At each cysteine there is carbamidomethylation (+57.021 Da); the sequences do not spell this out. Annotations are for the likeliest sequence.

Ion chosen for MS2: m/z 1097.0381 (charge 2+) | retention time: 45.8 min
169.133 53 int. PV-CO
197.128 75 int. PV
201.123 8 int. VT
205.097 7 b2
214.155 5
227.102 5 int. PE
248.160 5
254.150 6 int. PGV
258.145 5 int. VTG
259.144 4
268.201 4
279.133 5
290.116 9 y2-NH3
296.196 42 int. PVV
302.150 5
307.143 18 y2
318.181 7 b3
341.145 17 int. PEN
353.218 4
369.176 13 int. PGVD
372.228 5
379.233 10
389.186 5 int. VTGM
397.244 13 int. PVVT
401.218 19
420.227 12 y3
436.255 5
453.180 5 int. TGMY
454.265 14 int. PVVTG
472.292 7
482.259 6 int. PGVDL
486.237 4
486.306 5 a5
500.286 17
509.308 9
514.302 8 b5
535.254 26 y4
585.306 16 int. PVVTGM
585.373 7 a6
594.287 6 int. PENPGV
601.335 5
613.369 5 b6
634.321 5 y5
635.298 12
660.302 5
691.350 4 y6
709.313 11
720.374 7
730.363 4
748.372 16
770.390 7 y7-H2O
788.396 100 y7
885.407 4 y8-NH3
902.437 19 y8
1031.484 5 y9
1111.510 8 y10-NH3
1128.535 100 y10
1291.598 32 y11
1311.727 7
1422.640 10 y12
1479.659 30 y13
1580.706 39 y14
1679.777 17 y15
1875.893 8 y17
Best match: FGIPVVTGMYPENPGVDLCK (99%)
PTMs: only the fixed ones
Calculated mass: 2192.0646 Da
Precursor mass error: -1.3 ppm
Intensity explained: 82%
Backbone bonds with an ion: 16 of 19
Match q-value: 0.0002
Source protein: Glycine reductase complex component B subunit gamma (Selenoprotein PB gamma) (COPRO5265_0224, B5Y746)
Protein positions: 108-127
Protein's organism: Coprothermobacter proteolyticus
Order not shown by the fragments: F1-G2, P4-V5, C19-K20

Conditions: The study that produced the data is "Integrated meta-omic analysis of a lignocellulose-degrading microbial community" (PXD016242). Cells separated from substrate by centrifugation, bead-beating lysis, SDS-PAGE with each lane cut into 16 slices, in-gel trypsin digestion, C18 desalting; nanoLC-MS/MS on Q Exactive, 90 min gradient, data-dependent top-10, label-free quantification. The sample: organism: SEM1b microbial consortium (Ruminiclostridium thermocellum, Coprothermobacter proteolyticus, Methanothermobacter thermautotrophicus and others); material: cells from culture; medium: spruce cellulose medium; time: 13 h. Digestion protease: trypsin. MS2 spectra: HCD, acquired on Q Exactive.